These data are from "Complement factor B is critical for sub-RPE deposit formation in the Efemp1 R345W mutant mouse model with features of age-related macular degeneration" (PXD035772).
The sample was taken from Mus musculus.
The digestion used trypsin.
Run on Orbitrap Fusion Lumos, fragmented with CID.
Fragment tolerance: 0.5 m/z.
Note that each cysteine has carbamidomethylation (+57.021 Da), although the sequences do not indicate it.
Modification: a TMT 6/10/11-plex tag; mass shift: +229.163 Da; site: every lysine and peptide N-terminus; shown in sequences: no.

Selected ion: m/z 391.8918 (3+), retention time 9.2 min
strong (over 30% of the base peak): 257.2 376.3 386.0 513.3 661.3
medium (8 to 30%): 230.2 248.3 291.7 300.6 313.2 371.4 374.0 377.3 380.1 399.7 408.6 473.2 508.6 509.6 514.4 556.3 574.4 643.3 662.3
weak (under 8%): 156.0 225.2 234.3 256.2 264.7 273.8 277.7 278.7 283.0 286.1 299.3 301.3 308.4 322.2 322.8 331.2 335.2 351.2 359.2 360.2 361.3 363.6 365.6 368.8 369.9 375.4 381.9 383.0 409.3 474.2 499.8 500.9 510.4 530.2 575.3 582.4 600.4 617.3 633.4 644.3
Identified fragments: 230.2 y4³⁺, 257.2 y2²⁺, 301.3 b1, 376.3 y1, 377.3 y1 iso1, 386.0 precursor-H2O³⁺, 399.7 b6²⁺ or y5-H2O²⁺, 408.6 y5²⁺, 513.3 y2, 514.4 y2 iso1, 556.3 b4-H2O, 574.4 b4, 575.3 b4 iso1, 600.4 y3, 643.3 b5-H2O, 644.3 b5-H2O iso1, 661.3 b5, 662.3 b5 iso1
Possible identities:
1) AGESSHK - 0.90
PTMs: only the fixed ones
Formula: C44[13C]8H86N12[15N]2O16
Intensity explained: 68%
Cleavages seen: 6 of 6
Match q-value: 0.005
Source protein: [Pyruvate dehydrogenase [acetyl-transferring]]-phosphatase 2, mitochondrial (Pdp2, Q504M2)
Position in protein: 91-97
Taxon: Mus musculus
Precursor neutral mass: 1172.654 Da
Residues whose order the peaks leave open: none